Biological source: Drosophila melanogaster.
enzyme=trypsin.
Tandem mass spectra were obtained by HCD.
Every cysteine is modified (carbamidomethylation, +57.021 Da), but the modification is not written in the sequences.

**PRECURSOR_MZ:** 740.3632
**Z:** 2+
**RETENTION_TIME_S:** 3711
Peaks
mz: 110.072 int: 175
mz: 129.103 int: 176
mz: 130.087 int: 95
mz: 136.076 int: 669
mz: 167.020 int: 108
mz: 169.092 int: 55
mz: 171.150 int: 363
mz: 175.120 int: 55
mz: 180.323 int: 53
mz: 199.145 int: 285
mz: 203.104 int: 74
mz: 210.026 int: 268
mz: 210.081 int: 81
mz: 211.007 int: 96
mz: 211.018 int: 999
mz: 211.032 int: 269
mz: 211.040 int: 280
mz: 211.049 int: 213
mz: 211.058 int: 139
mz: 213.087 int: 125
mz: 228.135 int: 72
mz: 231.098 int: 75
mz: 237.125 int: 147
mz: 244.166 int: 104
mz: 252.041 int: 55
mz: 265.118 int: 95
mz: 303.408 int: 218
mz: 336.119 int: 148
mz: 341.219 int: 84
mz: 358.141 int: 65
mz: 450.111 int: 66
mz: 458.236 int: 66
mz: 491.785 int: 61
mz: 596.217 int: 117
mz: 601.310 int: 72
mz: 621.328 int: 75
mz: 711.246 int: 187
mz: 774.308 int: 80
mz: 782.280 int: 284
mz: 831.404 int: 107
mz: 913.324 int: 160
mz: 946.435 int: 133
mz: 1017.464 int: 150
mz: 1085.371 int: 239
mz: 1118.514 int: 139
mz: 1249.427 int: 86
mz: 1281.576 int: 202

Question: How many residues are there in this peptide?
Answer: It contains 13 residues.

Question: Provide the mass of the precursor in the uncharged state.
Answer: 1478.712 Da; that is (m/z − 1.00728) times 2.

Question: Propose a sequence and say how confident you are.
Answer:
- VVYTADETGYHPK | 0.99

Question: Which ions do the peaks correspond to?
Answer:
y2	244.166
y5	601.310
y7	831.404
y8	946.435
y9	1017.464
y10	1118.514
y11	1281.576
b2	199.145
y1-18	129.103
y1-17	130.087
a2	171.150
immonium H	110.072
immonium Y	136.076

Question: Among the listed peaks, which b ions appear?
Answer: b2.

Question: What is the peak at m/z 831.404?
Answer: At m/z 831.404 the ion is y7, which denotes the last 7 residues (ETGYHPK), charge 1+.

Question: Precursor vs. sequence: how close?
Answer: Error in ppm: +5.2 (calculated m/z 740.3594).